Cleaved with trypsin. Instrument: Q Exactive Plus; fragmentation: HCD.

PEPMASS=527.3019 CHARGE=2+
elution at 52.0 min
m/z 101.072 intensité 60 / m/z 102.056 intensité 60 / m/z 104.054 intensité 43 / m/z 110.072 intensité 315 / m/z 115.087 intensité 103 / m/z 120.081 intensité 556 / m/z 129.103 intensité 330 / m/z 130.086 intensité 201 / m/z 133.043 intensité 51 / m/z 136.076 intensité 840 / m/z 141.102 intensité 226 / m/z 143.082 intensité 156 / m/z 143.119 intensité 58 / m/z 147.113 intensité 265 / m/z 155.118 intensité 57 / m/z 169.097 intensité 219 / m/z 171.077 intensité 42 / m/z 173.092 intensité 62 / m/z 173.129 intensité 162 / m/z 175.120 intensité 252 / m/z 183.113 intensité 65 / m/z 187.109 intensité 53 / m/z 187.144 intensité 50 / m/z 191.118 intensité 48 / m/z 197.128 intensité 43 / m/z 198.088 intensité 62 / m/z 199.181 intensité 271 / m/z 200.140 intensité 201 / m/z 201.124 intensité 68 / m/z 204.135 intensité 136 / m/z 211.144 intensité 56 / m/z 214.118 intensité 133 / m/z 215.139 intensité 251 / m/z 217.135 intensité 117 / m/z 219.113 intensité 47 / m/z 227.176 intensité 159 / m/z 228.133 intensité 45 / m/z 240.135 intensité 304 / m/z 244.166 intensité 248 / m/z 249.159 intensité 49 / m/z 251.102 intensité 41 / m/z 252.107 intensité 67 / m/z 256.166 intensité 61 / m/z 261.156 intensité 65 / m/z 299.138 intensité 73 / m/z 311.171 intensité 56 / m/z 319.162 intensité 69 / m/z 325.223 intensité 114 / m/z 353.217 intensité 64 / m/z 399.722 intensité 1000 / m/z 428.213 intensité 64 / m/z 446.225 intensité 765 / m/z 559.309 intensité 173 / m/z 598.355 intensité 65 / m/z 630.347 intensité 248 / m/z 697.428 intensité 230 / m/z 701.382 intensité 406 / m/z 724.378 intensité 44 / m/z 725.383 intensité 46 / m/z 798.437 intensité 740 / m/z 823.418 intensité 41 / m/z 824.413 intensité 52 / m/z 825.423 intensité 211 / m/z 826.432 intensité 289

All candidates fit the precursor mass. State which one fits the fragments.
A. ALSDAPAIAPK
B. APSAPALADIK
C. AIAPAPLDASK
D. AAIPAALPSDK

Option D.

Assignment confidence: 0.99
Peak identities: 147.113 y1, 446.225 y4, 559.309 y5, 630.347 y6, 701.382 y7, 798.437 y8, 399.722 y8 2+, 143.082 b2, 256.166 b3, 353.217 b4, 129.103 y1-H2O, 130.086 y1-NH3, 428.213 y4-H2O, 115.087 a2, 325.223 a4, 240.135 int PAA